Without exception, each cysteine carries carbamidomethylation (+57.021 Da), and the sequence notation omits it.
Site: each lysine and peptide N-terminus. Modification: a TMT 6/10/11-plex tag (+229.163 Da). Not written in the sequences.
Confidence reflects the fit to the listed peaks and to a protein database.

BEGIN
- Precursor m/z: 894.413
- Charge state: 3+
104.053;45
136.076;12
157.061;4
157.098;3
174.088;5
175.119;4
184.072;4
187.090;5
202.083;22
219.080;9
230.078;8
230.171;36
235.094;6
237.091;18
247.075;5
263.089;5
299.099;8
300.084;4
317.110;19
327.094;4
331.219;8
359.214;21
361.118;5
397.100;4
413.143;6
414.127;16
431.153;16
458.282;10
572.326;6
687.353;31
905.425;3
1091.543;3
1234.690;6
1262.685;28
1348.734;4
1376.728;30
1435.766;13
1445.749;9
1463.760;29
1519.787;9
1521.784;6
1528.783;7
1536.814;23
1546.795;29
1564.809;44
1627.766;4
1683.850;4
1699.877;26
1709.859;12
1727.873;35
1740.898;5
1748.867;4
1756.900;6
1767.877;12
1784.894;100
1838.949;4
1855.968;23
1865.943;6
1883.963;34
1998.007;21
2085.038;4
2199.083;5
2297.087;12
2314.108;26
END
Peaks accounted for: 237.091 is y2, 359.214 is b1, 458.282 is b2, 572.326 is b3, 687.353 is b4, 905.425 is b6, 1262.685 is b7, 1376.728 is b8, 1463.760 is b9, 1564.809 is b10, 1727.873 is b11, 1784.894 is b12, 1883.963 is b13, 1998.007 is b14, 2085.038 is b15, 2199.083 is b16, 2314.108 is b17, 219.080 is y2-H2O, 1445.749 is b9-H2O, 1546.795 is b10-H2O, 1709.859 is b11-H2O, 1767.877 is b12-NH3, 1865.943 is b13-H2O, 2297.087 is b17-NH3, 331.219 is a1, 1234.690 is a7, 1348.734 is a8, 1435.766 is a9, 1536.814 is a10, 1699.877 is a11, 1756.900 is a12, 1855.968 is a13, 157.098 is internal GV, 174.088 is internal NS-CO, 184.072 is internal NS-H2O, 202.083 is internal NS, 230.078 is internal ND, 235.094 is internal MM-CO, 247.075 is internal DM, 263.089 is internal MM, 299.099 is internal NDS-H2O, 317.110 is internal NDS, 361.118 is internal NDM, 431.153 is internal NSND, 104.053 is imm. M, 136.076 is imm. Y, 230.171 is intact tag
Sequence: EVNDSMKNSTYGVNSNDMMS - 99%
Mods: only the fixed ones
Formula: C103[13C]8H179N27[15N]2O41S3
Monoisotopic mass: 2680.2184 Da
Intensity explained: 90%
Bond coverage: 17 of 19
Source protein: Exportin-7 (XPO7, Q9UIA9)
Protein positions: 1068-1087
Protein's organism: Homo sapiens
Measured neutral mass: 2680.217 Da

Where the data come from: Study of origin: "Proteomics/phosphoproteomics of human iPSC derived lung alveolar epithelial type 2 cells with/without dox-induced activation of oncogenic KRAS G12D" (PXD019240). Origin (species): Homo sapiens. Conditions of this sample: strain: iPSC line with NKX2-1 GFP and SFTPC tdTomato reporters; material: iPSC-derived alveolar epithelial type 2 cells; genotype: doxycycline-inducible KRAS G12D in AAVS1; extract: whole proteome; tmt mix: doxycycline vs vehicle. Cleaved with trypsin. Instrument used: Q Exactive HF-X. These are deconvoluted peaks, so an ion of higher charge, the precursor included, can appear at its 1+ m/z.